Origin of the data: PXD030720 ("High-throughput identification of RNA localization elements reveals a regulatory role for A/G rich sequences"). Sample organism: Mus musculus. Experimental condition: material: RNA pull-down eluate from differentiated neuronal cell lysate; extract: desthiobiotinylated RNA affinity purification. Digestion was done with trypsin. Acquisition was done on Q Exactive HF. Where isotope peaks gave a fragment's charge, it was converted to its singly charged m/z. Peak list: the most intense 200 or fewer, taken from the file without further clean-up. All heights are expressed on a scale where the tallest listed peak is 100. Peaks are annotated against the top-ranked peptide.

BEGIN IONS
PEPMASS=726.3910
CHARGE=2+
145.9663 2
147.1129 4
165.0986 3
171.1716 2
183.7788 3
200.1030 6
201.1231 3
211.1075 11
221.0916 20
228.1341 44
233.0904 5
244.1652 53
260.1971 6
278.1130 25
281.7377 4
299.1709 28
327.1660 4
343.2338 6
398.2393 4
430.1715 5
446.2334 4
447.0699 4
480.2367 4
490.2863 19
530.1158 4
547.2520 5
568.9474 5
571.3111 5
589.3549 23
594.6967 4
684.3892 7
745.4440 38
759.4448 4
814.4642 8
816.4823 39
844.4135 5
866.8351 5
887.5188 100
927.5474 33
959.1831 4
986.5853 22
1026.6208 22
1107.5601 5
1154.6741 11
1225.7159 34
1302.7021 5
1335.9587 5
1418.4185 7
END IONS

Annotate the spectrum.
147.11 y1; 260.20 y2; 490.29 y4; 589.35 y5; 745.44 y7; 816.48 y8; 887.52 y9; 986.59 y10; 221.09 b2; 278.11 b3; 547.25 b6-H2O; 200.10 internal AAG; 201.12 internal TV; 228.13 internal AGV; 299.17 internal VAAG

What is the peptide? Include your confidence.
YGGSTVAAGVVTEIK
ID confidence: 99%
Runners-up: n/a

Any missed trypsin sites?
It has none.

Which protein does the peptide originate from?
HBS1-like protein (Hbs1l, Q69ZS7), residues 667 to 681.